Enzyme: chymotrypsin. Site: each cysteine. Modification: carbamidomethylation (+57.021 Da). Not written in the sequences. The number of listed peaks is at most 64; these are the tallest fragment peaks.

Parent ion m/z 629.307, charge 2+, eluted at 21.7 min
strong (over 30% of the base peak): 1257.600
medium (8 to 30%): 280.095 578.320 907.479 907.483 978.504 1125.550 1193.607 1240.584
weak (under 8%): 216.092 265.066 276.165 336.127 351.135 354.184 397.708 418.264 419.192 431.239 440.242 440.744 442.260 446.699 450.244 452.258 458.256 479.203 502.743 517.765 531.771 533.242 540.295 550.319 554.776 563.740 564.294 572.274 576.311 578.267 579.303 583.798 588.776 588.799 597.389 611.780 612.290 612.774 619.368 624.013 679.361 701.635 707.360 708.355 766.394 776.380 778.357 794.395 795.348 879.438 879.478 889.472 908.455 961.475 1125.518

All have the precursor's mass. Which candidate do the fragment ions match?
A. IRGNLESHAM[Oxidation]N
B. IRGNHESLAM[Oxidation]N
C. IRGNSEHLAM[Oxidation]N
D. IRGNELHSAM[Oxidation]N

Answer: B (IRGNHESLAM[Oxidation]N).

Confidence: 99%
Fragment ions: y2 280.095, y3 351.135, b6 2+ 354.184, y5-H2O 533.242, b5 578.320, b6 707.360, a7 766.394, b7-H2O 776.380, b7 794.395, a8 879.478, b8-H2O 889.472, b8 907.479, b10 1125.550, parent 1257.600